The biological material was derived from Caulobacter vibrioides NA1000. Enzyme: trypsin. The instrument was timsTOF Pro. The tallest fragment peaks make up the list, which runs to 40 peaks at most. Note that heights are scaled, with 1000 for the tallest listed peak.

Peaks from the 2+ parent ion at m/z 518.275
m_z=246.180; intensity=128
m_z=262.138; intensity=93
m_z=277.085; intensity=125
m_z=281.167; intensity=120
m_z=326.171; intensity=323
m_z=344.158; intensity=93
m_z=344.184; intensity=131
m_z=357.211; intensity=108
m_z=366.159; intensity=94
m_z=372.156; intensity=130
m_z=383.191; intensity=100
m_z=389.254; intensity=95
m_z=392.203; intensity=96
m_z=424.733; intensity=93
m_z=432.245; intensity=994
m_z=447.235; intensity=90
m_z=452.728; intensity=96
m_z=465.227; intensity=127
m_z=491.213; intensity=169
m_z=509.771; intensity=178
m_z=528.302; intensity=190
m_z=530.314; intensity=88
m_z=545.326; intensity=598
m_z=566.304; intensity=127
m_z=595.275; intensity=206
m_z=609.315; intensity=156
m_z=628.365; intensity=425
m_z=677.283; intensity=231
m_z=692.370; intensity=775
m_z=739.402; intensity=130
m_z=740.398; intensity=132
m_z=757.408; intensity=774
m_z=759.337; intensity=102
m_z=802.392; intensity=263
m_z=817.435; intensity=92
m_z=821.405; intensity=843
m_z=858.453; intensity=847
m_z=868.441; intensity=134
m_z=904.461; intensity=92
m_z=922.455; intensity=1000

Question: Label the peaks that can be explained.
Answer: {"y2": 246.180, "y4": 432.245, "y5": 545.326, "y6": 692.370, "y7": 821.405, "y8": 922.455, "b3": 344.184, "b4": 491.213, "y3-H2O": 357.211, "y5-NH3": 528.302, "y6-CH4SO": 628.365, "y7-CH4SO": 757.408, "y8-CH4SO": 858.453, "y8-H2O": 904.461, "y8-H2O++": 452.728, "b3-H2O": 326.171, "int. EM[Oxidation]": 277.085}

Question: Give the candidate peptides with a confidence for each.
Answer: LTEM[Oxidation]IGEVK
P(correct): 99%

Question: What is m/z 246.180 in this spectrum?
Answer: The ion observed at m/z 246.180 is y2. It represents the last 2 residues (VK), charge 1+.

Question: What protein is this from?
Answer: Biotin synthase (bioB, B8H640), residues 118 to 126.

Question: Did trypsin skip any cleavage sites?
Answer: No, none.